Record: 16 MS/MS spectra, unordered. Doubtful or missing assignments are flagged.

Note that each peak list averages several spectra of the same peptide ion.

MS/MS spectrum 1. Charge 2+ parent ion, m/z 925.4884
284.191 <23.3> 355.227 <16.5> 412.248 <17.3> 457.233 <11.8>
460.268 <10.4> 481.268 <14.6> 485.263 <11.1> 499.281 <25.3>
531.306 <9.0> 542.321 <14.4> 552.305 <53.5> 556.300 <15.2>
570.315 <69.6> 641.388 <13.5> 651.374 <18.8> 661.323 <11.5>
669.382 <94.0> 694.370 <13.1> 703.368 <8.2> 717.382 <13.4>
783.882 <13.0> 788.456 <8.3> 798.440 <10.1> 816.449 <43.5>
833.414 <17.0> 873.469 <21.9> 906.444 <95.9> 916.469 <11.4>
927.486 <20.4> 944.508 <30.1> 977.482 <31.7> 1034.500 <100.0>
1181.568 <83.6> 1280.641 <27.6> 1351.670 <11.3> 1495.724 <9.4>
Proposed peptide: AIVAGSAVFGAPDYAEAIK, near certain
Assigned peaks:
y10: 1034.500
y8: 906.444
b8: 669.382
y11: 1181.568
b7: 570.315
b7-H2O: 552.305
b9: 816.449
y9: 977.482
b11: 944.508
y12: 1280.641
b6: 499.281
b3: 284.191
b10: 873.469
b8-H2O: 651.374
b5: 412.248
y17(2+): 833.414
b4: 355.227
b6-H2O: 481.268
a7: 542.321
a8: 641.388
y6: 694.370
y16(2+): 783.882
precursor-H2O(2+): 916.469
y13: 1351.670
y4: 460.268
b9-H2O: 798.440
y15: 1495.724
y5: 531.306
a9: 788.456

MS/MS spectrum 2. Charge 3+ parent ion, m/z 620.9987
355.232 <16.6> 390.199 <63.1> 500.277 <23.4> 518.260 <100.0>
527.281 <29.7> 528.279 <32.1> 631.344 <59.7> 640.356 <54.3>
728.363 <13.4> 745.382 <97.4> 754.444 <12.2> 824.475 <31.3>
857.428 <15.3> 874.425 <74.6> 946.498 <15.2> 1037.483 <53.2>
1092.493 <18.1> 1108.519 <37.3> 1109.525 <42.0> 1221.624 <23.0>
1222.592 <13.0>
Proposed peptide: DVAGALLLAYENLQASGR, near certain
Assigned peaks:
y5: 518.260
y7: 745.382
y8: 874.425
y4: 390.199
y6: 631.344
b7: 640.356
y9: 1037.483
y10 13C: 1109.525
y10: 1108.519
b9: 824.475
b6: 527.281
internal GALL: 355.232
y7-NH3: 728.363

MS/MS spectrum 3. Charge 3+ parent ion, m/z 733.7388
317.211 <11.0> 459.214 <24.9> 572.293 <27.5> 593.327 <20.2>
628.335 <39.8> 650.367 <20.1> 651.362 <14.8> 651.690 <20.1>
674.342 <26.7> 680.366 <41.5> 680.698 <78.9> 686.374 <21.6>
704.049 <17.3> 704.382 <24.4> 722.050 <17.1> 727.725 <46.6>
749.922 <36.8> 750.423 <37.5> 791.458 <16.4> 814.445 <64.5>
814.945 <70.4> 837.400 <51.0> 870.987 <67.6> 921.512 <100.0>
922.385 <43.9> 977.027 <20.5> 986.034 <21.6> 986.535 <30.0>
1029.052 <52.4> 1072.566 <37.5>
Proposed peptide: AASQTLESILISGHLDFVIGK, very likely
Assigned peaks:
y17(2+): 921.512
y15(2+) 13C: 814.945
y16(2+): 870.987
y15(2+): 814.445
y19(2+): 1029.052
precursor-H2O(3+): 727.725
y14(2+) 13C: 750.423
y10: 1072.566
y14(2+): 749.922
b6: 572.293
b5: 459.214
y19(3+): 686.374
y18-NH3(2+): 977.027
y11(2+): 593.327
y7: 791.458
y3: 317.211

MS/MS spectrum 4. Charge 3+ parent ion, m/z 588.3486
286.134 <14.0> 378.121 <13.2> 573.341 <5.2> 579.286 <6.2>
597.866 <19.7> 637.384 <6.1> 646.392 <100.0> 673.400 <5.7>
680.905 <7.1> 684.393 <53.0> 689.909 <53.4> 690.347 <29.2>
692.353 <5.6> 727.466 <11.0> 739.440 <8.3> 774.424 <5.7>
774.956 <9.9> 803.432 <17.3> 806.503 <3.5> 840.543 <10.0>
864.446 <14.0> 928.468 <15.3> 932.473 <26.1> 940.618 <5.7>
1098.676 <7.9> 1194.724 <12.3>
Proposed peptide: DVAVSPPGTVLKPILEK, very likely
Assigned peaks:
y12(2+): 646.392
y13(2+): 689.909
y11(2+): 597.866
b3: 286.134
y11: 1194.724
y6: 727.466
y7: 840.543
y15(2+): 774.956
y14(2+): 739.440
y13-H2O(2+): 680.905
y12-H2O(2+): 637.384

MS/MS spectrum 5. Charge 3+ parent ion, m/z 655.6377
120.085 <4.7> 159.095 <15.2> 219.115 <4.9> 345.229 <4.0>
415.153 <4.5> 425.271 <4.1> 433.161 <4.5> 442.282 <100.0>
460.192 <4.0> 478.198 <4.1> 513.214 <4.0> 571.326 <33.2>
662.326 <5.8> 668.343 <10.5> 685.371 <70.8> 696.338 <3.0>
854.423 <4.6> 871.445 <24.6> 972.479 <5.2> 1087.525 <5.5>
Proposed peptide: ADGSFAISEDTWNEPLGR, near certain
Assigned peaks:
y4: 442.282
y6: 685.371
y5: 571.326
y7: 871.445
imm(W): 159.095
y6-NH3: 668.343
b7: 662.326
y9: 1087.525
internal FA: 219.115
imm(F): 120.085
y7-NH3: 854.423
internal SEDT: 433.161
b5: 478.198
b5-H2O: 460.192
y3: 345.229

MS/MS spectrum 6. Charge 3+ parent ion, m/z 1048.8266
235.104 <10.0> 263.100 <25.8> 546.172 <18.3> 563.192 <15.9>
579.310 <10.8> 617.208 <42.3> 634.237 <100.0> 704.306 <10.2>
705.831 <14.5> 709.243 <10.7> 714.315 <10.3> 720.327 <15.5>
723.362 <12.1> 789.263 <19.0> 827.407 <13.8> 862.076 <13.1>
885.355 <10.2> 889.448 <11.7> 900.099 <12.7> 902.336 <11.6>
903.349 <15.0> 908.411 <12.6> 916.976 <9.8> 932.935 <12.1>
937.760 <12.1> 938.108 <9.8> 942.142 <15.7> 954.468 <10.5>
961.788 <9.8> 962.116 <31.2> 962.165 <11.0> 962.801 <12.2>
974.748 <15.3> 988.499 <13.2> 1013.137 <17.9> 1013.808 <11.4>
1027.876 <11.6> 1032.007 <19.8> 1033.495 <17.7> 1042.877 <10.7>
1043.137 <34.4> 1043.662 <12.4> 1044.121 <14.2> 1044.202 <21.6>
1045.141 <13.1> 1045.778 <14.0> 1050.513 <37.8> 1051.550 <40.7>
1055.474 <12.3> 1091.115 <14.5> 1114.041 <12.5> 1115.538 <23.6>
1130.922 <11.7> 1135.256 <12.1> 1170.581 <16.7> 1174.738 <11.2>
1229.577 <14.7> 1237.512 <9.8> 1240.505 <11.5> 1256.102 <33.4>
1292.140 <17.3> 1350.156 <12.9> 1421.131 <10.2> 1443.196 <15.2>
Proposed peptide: DFADNAN[Deamidated]GLYSAQAAPKPPAAMYTITEGMK, toss-up
Assigned peaks:
b6: 634.237
b6-NH3: 617.208
precursor-NH3(3+): 1043.137
y24(2+): 1256.102
b2: 263.100
y20(2+): 1032.007
b8-NH3: 789.263
b5-NH3: 546.172
b5: 563.192
y19(2+): 988.499
b18-NH3(2+): 908.411
y9-H2O: 1055.474
y27(3+): 937.760
b9-NH3: 902.336
b12: 1240.505
a2: 235.104
y27(3+) 13C: 938.108

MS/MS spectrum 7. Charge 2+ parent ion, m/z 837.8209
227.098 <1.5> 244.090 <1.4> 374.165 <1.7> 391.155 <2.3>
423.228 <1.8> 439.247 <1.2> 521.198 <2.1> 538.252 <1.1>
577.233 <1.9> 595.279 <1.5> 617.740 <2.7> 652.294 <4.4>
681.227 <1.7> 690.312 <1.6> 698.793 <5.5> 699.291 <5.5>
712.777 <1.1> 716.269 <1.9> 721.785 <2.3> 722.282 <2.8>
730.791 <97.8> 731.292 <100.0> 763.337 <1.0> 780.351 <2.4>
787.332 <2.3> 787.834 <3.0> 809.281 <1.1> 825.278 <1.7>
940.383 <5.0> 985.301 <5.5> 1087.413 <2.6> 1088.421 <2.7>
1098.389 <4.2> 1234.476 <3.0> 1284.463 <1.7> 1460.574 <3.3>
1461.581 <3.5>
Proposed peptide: DQFWIC[Carbamidomethyl]C[Carbamidomethyl]DNC[Carbamidomethyl]EK, very likely
Assigned peaks:
y7: 985.301
y8: 1098.389
b3: 391.155
y10(2+): 716.269
b4: 577.233
y9: 1284.463
y6: 825.278
b5: 690.312
b2: 244.090

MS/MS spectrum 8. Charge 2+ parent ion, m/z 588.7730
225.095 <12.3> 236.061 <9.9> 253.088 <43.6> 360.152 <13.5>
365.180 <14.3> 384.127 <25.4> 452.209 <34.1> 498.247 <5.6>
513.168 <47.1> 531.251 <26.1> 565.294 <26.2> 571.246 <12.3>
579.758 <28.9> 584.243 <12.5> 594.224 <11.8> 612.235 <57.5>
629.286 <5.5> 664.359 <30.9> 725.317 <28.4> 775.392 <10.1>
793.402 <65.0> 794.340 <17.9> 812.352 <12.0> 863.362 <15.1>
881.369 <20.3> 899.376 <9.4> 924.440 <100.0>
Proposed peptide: DHMEVISSMK, near certain
Assigned peaks:
y8: 924.440
y7: 793.402
b5: 612.235
b4: 513.168
b2: 253.088
y4: 452.209
y6: 664.359
precursor-H2O(2+): 579.758
b6: 725.317
y5: 565.294
y9(2+): 531.251
b3: 384.127
b8-H2O: 881.369
b7-H2O: 794.340
y3: 365.180
internal MEV: 360.152
a5: 584.243
a2: 225.095
b7: 812.352
b5-H2O: 594.224
y7-H2O: 775.392
b8: 899.376

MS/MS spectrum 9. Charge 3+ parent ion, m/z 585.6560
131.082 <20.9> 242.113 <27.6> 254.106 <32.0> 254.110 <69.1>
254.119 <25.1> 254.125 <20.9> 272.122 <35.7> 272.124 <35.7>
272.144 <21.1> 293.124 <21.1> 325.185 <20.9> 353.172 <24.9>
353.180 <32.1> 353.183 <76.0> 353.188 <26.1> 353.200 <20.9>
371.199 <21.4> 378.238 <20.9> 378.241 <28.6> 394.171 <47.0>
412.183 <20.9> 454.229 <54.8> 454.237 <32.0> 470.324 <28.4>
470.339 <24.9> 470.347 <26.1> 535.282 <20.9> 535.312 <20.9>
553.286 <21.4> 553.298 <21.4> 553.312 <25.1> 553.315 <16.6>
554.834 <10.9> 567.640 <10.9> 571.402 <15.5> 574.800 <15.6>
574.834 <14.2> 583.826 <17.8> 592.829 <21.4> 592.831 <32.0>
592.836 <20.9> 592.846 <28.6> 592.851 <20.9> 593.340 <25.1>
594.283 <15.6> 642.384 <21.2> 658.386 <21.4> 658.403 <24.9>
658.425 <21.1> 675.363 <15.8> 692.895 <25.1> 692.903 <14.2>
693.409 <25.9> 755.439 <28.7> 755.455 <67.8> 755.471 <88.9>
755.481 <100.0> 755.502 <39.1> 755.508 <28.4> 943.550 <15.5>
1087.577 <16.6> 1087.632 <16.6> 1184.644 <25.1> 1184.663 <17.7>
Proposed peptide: [Acetyl]-AGTVTVPGSSTPSTPLLK, near certain
Assigned peaks:
y7: 755.471
b4-H2O: 353.183
b3-H2O: 254.110
b5-H2O: 454.229
b3: 272.124
internal PGS: 242.113
y14(2+): 692.895
y12: 1184.644
y4: 470.339
y6: 658.403
b4: 371.199
b6-H2O: 553.298
y12(2+): 592.829
y13(2+): 642.384
y7(2+): 378.238
y11-H2O(2+): 535.312
y12-H2O(2+): 583.826
y11: 1087.577
y5: 571.402
y9: 943.550

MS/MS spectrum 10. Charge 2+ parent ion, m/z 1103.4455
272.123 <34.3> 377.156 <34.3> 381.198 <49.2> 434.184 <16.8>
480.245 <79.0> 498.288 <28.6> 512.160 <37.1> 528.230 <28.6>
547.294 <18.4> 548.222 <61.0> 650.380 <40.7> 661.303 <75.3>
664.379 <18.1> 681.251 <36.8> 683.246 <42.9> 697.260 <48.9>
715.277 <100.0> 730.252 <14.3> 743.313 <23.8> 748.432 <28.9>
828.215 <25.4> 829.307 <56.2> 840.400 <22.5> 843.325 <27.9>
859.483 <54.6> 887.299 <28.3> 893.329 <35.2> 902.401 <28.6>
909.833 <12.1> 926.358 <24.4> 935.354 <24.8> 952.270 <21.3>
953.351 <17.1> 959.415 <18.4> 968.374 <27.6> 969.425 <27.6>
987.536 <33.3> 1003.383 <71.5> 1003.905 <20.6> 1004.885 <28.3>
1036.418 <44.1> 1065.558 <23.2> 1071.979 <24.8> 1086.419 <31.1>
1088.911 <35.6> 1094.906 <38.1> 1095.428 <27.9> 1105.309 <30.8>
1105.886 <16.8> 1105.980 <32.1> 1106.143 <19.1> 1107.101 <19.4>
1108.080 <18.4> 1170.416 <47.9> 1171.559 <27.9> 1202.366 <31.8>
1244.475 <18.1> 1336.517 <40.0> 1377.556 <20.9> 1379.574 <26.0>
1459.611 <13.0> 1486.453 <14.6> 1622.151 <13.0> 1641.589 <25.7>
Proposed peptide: AEAVNDDNPDETC[Carbamidomethyl]NLNGDDK, near certain
Assigned peaks:
b7: 715.277
y6: 661.303
y18(2+): 1003.383
y5: 548.222
b8: 829.307
b7-H2O: 697.260
b11: 1170.416
y9: 1036.418
precursor-NH3(2+): 1094.906
b3: 272.123
y3: 377.156
b15-NH3: 1641.589
y8: 935.354
b9: 926.358
y12: 1377.556
y4: 434.184
y16-NH3(2+): 909.833

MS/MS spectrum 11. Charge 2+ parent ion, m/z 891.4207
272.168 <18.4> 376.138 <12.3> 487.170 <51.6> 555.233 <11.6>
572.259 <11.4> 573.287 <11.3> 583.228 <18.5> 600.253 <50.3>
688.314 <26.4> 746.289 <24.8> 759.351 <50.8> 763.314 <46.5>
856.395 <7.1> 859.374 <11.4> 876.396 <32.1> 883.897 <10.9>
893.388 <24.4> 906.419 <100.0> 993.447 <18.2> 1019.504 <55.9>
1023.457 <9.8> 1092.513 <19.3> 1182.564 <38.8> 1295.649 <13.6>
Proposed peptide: DENQLYIFADDSVPR, near certain
Assigned peaks:
y8: 906.419
y9: 1019.504
b4: 487.170
y7: 759.351
b5: 600.253
b6: 763.314
y10: 1182.564
b7: 876.396
y6: 688.314
b6-NH3: 746.289
b5-NH3: 583.228
y2: 272.168
y11: 1295.649
b7-NH3: 859.374
a5: 572.259
y5: 573.287
b8: 1023.457

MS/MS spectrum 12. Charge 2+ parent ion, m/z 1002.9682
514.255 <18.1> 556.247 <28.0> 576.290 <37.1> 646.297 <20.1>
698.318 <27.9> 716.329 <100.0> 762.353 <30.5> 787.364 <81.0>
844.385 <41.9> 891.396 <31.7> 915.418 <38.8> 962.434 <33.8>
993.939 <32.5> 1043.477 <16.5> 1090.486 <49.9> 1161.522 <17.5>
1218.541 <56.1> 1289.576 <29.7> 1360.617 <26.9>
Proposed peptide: AAMAASAAAAGAGAAEGEGAVDSK, very likely
Assigned peaks:
b9: 716.329
b10: 787.364
y14: 1218.541
y12: 1090.486
b11: 844.385
b12: 915.418
y6: 576.290
y10: 962.434
precursor-H2O(2+): 993.939
y9: 891.396
y8: 762.353
y15: 1289.576
b7-H2O: 556.247
b9-H2O: 698.318
y16: 1360.617
y13: 1161.522
b14: 1043.477

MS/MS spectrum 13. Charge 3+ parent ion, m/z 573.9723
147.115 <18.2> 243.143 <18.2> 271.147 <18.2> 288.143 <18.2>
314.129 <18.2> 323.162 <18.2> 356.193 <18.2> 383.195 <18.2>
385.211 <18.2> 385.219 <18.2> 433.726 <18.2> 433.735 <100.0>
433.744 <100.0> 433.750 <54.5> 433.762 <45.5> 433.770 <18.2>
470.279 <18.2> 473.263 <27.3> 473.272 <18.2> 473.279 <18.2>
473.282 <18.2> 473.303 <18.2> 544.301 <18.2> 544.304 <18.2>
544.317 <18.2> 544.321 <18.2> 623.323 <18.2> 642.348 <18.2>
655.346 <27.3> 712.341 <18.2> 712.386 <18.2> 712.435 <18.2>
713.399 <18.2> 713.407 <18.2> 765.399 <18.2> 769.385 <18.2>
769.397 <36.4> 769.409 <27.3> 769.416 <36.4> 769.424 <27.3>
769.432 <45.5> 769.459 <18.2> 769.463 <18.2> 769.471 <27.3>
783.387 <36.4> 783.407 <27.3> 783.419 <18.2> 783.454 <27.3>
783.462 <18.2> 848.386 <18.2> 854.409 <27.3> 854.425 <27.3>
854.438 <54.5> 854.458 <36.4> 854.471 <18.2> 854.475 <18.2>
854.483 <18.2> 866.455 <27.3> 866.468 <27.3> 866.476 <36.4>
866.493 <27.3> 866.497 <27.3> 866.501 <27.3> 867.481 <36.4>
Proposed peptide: AAGAKPDTAAPPQAPSAAK, very likely
Assigned peaks:
y9(2+): 433.744
b10: 854.438
y8: 769.416
y9: 866.476
y7-NH3: 655.346
b9: 783.407
y1: 147.115
a4: 243.143
b4: 271.147
b9-H2O(2+): 383.195
y8(2+): 385.211
y5: 473.272
y6: 544.304
b8: 712.341
b9-H2O: 765.399

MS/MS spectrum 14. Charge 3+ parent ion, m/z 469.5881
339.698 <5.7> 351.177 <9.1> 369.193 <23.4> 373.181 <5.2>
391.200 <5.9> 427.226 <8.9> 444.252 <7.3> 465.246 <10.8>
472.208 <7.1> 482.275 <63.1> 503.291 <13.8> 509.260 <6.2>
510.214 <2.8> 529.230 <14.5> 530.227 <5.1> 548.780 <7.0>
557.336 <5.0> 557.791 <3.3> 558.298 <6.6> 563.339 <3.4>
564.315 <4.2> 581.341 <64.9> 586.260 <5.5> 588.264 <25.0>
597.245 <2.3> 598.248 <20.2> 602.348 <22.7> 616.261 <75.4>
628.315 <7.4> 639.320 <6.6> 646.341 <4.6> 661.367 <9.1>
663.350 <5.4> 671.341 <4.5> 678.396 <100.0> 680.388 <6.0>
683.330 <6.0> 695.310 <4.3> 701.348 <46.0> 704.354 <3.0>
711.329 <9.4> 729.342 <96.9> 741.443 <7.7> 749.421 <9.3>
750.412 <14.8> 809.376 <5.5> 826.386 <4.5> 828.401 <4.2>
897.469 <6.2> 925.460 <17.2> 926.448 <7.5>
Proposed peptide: ARDEGSLPVLGHR, near certain
Assigned peaks:
y6: 678.396
b7: 729.342
b6: 616.261
y5: 581.341
y4: 482.275
a7: 701.348
a6: 588.264
y3: 369.193
b6-H2O: 598.248
b9: 925.460
b5: 529.230
y4-NH3: 465.246
b7-H2O: 711.329
y6-NH3: 661.367
b9 13C: 926.448
b4: 472.208
a9: 897.469
y6(2+): 339.698
b8-NH3: 809.376
b5 13C: 530.227
b8: 826.386
y5-NH3: 564.315

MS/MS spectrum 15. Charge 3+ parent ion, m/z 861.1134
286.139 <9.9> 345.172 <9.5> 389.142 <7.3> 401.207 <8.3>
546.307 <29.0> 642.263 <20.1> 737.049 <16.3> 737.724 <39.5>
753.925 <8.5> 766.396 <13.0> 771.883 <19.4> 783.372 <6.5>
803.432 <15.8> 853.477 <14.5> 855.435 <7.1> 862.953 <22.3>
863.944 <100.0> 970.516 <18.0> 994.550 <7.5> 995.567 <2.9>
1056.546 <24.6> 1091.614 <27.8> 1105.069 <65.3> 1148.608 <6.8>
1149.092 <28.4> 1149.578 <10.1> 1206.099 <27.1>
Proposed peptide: AVDSPGDAYQASSLKPPLAAAAVEPR, very likely
Assigned peaks:
y22(2+): 1105.069
y11(2+): 546.307
y11: 1091.614
y24(2+): 1206.099
y21(2+): 1056.546
b7: 642.263
y17(2+): 853.477
y8-H2O: 766.396
b3: 286.139
y15(2+): 753.925
y3: 401.207
y10: 994.550
precursor-NH3(3+): 855.435
y23(2+): 1148.608
y10 13C: 995.567

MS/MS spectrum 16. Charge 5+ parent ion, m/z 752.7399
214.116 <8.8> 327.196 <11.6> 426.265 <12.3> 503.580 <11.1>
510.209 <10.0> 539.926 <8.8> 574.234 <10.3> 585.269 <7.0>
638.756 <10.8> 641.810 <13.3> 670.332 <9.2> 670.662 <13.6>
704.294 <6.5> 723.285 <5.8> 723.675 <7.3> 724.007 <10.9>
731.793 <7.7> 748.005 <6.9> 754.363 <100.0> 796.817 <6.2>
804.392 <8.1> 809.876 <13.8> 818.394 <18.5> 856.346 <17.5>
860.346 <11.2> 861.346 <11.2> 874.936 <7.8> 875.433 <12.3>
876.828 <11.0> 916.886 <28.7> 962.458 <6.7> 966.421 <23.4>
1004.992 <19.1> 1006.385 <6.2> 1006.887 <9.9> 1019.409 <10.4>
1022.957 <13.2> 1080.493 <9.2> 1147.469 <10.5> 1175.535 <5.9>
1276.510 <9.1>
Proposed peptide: DDDARPWYQEWEC[Carbamidomethyl]PYIQPQLTC[Carbamidomethyl]QAHGRPDK, very likely
Assigned peaks:
y13(2+): 754.363
y17(2+): 1004.992
y14(2+): 818.394
b7: 856.346
y14-NH3(2+): 809.876
y17(3+) 13C: 670.662
y11(2+): 641.810
y15(2+) 13C: 875.433
y18(3+) 13C: 724.007
b10(2+): 638.756
b9: 1147.469
b8: 1019.409
b9(2+): 574.234
b8(2+): 510.209
b15(2+) 13C: 1006.887
y17(3+): 670.332
b10: 1276.510
y15(2+): 874.936
b11(2+): 731.793
y18(3+): 723.675
y10(2+): 585.269
internal PWYQE: 704.294
b15(2+): 1006.385
b11-NH3(2+): 723.285

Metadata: The sample under study is from Zea mays. MS/MS fragmentation: CID.